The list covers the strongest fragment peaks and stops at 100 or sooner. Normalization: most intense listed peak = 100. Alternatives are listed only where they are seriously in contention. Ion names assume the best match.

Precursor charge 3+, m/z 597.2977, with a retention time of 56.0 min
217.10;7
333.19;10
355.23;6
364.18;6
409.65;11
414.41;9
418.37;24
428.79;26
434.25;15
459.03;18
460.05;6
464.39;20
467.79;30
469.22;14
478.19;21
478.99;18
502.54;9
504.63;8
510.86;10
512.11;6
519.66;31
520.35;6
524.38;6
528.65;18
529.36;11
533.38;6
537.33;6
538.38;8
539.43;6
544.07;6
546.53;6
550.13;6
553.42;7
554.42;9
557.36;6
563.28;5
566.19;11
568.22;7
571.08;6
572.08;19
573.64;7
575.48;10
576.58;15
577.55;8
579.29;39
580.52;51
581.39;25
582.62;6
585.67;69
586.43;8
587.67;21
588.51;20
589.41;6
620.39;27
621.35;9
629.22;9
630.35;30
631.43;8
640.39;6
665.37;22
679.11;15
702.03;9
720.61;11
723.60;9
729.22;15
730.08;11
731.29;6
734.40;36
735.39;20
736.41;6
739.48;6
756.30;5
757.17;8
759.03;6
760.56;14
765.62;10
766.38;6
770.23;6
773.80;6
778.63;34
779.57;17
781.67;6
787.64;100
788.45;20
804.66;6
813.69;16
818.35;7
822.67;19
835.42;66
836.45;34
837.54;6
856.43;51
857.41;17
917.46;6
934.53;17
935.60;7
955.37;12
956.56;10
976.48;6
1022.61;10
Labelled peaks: y2 +WK 333.19, y3 +T 434.25, y4 +W 620.39, y5 +N 734.40, y6 +T 835.42, y6++ 418.37, y7 +V 934.53, y7++ 467.79, y12++ 759.03, y13++ +G 787.64, b2 +SE 217.10, b6 630.35, b7++ +P 364.18, b8 +E 856.43, b8++ 428.79, b9++ +V 478.19, b11++ +TN 585.67, b12++ +W 679.11, b14++ +TW 822.67, y7-NH3 917.46, b9-H2O++ 469.22, y4 iso1 621.35, b6 iso1 631.43, y5 iso1 735.39, y6 iso1 836.45, b8 iso1 857.41, y7 iso1 935.60
Leading candidate: SEGKDLPEVTNWTWK
Probability: 0.99
Alternatives: none close
PTMs: none | Chemical formula: C81H120N20O26 | Theoretical neutral mass: 1788.8683 Da | Matched intensity: 45% | Bonds covered: 11 of 14 | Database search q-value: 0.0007 | Precursor neutral mass: 1788.871 Da | Order taken from the database: S1-E2, K4-L6

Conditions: Proteins were subjected to digestion with trypsin. Instrument used: LTQ Orbitrap Velos. Fragmentation used: CID. MS2 resolution: low (0.5 m/z tolerance).